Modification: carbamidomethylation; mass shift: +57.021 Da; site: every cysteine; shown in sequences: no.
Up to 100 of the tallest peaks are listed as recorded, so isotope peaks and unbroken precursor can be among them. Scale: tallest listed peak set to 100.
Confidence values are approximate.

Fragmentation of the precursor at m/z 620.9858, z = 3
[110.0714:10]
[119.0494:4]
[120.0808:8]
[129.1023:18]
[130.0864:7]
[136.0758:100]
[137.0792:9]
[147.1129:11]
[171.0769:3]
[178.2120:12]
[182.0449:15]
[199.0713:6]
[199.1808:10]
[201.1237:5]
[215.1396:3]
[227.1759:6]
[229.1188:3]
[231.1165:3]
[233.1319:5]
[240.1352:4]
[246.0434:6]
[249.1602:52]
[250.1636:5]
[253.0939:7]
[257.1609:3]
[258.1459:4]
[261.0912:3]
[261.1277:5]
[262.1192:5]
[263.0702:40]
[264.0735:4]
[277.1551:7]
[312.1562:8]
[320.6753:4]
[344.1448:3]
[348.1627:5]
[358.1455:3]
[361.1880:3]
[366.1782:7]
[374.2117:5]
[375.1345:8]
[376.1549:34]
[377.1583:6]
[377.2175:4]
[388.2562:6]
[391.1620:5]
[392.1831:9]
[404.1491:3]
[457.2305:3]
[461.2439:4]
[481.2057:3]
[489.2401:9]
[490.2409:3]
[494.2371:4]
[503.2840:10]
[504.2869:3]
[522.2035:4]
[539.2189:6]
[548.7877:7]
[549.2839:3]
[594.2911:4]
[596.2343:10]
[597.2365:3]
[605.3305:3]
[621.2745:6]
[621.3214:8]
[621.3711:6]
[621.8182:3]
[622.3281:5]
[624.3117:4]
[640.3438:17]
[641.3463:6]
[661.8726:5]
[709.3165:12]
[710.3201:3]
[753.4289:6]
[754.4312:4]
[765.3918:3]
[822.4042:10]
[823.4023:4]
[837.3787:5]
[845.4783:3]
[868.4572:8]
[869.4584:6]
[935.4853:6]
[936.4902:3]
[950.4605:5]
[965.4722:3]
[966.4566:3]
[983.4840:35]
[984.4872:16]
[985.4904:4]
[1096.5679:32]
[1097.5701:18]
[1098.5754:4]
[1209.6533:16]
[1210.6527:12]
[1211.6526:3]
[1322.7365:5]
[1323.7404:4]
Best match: YLDM[+15.9949]LLIDDIHDLQK (near certain)
Modified residues: oxidation on M4; Intensity explained: 76%; Cleavages seen: 12 of 14; Observed mass: 1859.936 Da
Identified fragments:
Imm-H 110.0714
y1-H2O 129.1023
y1-NH3 130.0864
Imm-Y 136.0758
Imm-Y M+1 137.0792
y1 147.1129
int(LL-CO) 199.1808
int(LD-CO) 201.1237
int(LL) 227.1759
int(LD) 229.1188
int(M[+15.9949]L-CO) 233.1319
a2 249.1602
a2 M+1 250.1636
int(HD) 253.0939
y2-H2O 257.1609
y2-NH3 258.1459
int(M[+15.9949]L) 261.1277
int(DM[+15.9949]) 263.0702
int(DM[+15.9949]) M+1 264.0735
b2 277.1551
y5++ 320.6753
int(IDD) 344.1448
int(DIH) 366.1782
int(M[+15.9949]LL) 374.2117
int(LDM[+15.9949]) 376.1549
int(LDM[+15.9949]) M+1 377.1583
y6++ 377.2175
y3 388.2562
b3 392.1831
int(LIDD) 457.2305
int(DDIH) 481.2057
int(LDM[+15.9949]L) 489.2401
int(LDM[+15.9949]L) M+1 490.2409
int(HDLQ) 494.2371
y4 503.2840
y4 M+1 504.2869
b4 539.2189
y9++ 548.7877
y9++ M+1 549.2839
y10++ 605.3305
y5 640.3438
y5 M+1 641.3463
y11++ 661.8726
y6 753.4289
y6 M+1 754.4312
b6 765.3918
y7 868.4572
y7 M+1 869.4584
y8-H2O 965.4722
y8-NH3 966.4566
y8 983.4840
y8 M+1 984.4872
y8 M+2 985.4904
y9 1096.5679
y9 M+1 1097.5701
y9 M+2 1098.5754
y10 1209.6533
y10 M+1 1210.6527
y10 M+2 1211.6526
y11 1322.7365
y11 M+1 1323.7404

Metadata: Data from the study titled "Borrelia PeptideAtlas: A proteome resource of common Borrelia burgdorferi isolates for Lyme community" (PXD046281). The sample was prepared from Borreliella burgdorferi. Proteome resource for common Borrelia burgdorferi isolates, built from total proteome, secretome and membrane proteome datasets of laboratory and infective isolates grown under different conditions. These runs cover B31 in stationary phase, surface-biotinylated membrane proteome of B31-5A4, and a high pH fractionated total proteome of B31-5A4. Conditions of this sample: run type: fraction series; strain: B31-5A4; extract: total proteome, high pH reversed-phase fractionation; fraction: fraction 3.